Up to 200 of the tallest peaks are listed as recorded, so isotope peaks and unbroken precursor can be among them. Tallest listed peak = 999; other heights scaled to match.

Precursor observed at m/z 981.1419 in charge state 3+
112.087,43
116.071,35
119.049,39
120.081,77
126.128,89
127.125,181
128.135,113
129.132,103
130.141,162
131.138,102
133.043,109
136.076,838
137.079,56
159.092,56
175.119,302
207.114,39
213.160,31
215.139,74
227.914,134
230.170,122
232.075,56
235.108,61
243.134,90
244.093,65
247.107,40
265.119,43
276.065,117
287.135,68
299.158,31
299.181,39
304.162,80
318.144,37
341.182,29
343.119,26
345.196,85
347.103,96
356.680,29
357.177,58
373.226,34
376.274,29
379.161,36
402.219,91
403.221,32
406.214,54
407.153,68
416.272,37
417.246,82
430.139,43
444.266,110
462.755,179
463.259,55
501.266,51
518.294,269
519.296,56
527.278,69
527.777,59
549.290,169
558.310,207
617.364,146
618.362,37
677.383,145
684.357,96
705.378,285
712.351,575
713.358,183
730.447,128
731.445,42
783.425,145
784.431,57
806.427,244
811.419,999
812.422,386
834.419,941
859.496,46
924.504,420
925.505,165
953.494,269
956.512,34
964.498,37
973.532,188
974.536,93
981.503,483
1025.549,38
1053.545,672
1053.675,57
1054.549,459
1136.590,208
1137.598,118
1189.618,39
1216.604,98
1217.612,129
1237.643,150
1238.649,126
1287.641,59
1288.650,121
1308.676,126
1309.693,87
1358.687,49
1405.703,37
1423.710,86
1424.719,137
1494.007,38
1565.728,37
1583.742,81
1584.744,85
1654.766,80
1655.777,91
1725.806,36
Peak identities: 112.087 Imm-R-17, 120.081 Imm-F, 126.128 reporter ion, 127.125 reporter ion, 128.135 reporter ion, 129.132 reporter ion, 130.141 reporter ion, 131.138 reporter ion, 133.043 Imm-C(cam), 136.076 Imm-Y, 137.079 Imm-Y M+1, 175.119 y1, 207.114 YA-28 internal, 213.160 VI internal, 215.139 TL internal, 230.170 cleaved tag, 232.075 AC[Carbamidomethyl] internal, 235.108 YA internal, 243.134 IE internal, 244.093 NE internal, 247.107 TY-18 internal, 265.119 TY internal, 276.065 C[Carbamidomethyl]D internal, 287.135 y2-17, 304.162 y2, 347.103 AC[Carbamidomethyl]D internal, 357.177 NEI internal, 379.161 TYN internal, 402.219 b2, 403.221 b2 M+1, 407.153 YNE internal, 417.246 y3, 501.266 y4-17, 518.294 y4, 519.296 y4 M+1, 549.290 b3, 617.364 y5, 618.362 y5 M+1, 684.357 a4, 712.351 b4, 713.358 b4 M+1, 730.447 y6, 731.445 y6 M+1, 783.425 a5, 784.431 a5 M+1, 811.419 b5, 812.422 b5 M+1, 859.496 y7, 924.504 b6, 925.505 b6 M+1, 956.512 y8-17, 973.532 y8, 974.536 y8 M+1, 1025.549 a7, 1053.545 b7, 1054.549 b7 M+1, 1136.590 y9, 1137.598 y9 M+1, 1216.604 b8, 1217.612 b8 M+1, 1237.643 y10, 1238.649 y10 M+1, 1287.641 b9, 1308.676 y11, 1358.687 b10, 1405.703 y12-18, 1423.710 y12, 1424.719 y12 M+1, 1565.728 y13-18, 1583.742 y13, 1584.744 y13 M+1, 1654.766 y14, 1655.777 y14 M+1, 1725.806 y15
Candidate: [TMT6plex]-GDFYVIEYAAC[Carbamidomethyl]DATYNEIVTLER
Estimated probability: 0.99
Modified residues: a TMT 6/10/11-plex tag on the N-terminus and carbamidomethylation on C11
Molecular formula: C129[13C]4H198N29[15N]O43S
Theoretical neutral mass: 2940.4054 Da
Explained intensity: 72%
Bond coverage: 21 of 22
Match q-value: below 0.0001
Protein: RNA-binding protein FXR2 (FXR2, P51116)
Position in protein: 99-121
Organism: Homo sapiens
Order not fixed by the main ion series: G1-D2

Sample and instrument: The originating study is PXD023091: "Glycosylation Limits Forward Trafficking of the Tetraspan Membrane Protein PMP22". In terms of species, the sample is from Homo sapiens. Conditions of this sample: strain: HEK293; material: cell lysate; treatment: anti-myc co-immunoprecipitation (PMP22 bait); extract: anti-myc immunoprecipitate; method: TMT 6-plex, MudPIT LC-MS/MS. Proteins were proteolysed with trypsin. Fragmentation type: HCD.